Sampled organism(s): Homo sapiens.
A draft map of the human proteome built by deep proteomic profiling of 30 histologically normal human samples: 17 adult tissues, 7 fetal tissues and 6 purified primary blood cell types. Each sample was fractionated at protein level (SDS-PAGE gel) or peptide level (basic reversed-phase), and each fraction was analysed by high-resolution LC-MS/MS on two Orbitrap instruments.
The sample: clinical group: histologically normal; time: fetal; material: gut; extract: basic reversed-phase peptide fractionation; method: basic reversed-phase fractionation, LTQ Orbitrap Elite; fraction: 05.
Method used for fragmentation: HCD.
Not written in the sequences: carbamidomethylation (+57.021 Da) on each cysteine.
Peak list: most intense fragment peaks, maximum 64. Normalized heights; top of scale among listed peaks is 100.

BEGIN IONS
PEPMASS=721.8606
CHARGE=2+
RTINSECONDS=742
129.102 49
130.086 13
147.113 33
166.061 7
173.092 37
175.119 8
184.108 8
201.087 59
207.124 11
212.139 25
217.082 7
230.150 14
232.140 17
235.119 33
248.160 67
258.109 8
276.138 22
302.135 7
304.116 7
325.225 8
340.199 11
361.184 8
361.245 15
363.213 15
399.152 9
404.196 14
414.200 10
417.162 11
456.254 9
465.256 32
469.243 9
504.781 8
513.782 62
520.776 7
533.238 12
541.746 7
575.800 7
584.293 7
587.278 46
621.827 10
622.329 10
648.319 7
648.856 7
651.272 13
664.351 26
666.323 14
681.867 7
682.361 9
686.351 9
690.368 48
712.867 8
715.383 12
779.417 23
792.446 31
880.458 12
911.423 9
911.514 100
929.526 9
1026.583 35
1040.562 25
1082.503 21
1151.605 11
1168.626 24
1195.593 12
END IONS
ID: AETDPHKSSEITK
Reliability: almost certain
Formula: C60H99N17O24 | Monoisotopic mass: 1441.7049 Da | Precursor error: +1.2 ppm | Bonds covered: 9 of 12 | Protein match: E3 ubiquitin-protein ligase UBR4 (UBR4, Q5T4S7) | Species: Homo sapiens | Stretches of unproven order: A1-E2, S8-E10
Identified fragments: y(1) 147.11, y(2) 248.16, y(3) 361.25, y(6) 664.35, y(7) 792.45, y(8)++ 465.26, y(9)++ 513.78, b(2) 201.09, b(3) 302.14, b(4) 417.16, b(6) 651.27, b(10)++ 541.75, y(1)-H2O 129.10, y(1)-NH3 130.09, y(2)-H2O 230.15, y(8)-H2O++ 456.25, y(9)-H2O++ 504.78, b(4)-H2O 399.15, a(2) 173.09, internal SSE 304.12, internal PHK 363.21, internal PHKSSE 666.32
Probably co-isolated: M(+15.99)KQEPVKPEEGR (2+, m/z 722.37): y(1) 175.12, y(2) 232.14, b(2) 276.14, y(3) 361.18, b(3) 404.20, b(4) 533.24, y(5) 587.28